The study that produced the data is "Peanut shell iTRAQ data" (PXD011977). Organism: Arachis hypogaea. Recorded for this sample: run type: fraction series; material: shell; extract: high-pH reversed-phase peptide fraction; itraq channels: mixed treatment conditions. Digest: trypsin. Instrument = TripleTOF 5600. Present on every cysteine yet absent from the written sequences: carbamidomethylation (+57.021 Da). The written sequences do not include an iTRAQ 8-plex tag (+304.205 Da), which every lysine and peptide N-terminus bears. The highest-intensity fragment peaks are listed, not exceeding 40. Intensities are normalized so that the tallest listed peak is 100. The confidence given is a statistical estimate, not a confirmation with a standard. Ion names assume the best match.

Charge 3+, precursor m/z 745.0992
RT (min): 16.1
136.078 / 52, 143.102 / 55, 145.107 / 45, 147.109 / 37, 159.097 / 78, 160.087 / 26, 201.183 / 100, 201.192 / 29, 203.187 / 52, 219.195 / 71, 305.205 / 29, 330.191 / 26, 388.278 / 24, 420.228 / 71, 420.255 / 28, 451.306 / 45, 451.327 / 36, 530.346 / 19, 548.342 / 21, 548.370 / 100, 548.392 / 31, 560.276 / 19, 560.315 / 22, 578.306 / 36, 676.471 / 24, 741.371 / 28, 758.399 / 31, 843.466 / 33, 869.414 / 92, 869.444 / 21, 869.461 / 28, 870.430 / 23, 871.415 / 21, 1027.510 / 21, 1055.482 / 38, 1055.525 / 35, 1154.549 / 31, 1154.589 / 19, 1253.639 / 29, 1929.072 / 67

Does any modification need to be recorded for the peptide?
Yes: deamidation on N1.

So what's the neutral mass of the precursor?
From (m/z − 1.00728) × 3 we get 2232.276 Da.

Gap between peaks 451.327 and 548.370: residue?
Observed 97.043, residue mass 97.053, matched to proline (P).

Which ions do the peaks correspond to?
136.08 is imm. Y | 451.33 is y1 | 548.37 is y2 | 578.31 is b3 | 741.37 is b4 | 843.47 is b9++ | 869.44 is b5 | 1027.51 is a6 | 1055.53 is b6 | 1154.59 is b7 | 1253.64 is b8

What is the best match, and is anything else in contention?
N[Deamidated]GTYQWVVKPK (95%)

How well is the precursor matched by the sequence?
Theory gives m/z 745.1084; the error is then -12.4 ppm.

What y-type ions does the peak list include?
y1 and y2.

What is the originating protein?
inositol-3-phosphate synthase (Ahy_A03g011898, A0A444ZX63), residues 37 to 47.

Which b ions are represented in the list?
b3, b4, b5, b6, b7, b8 and b9.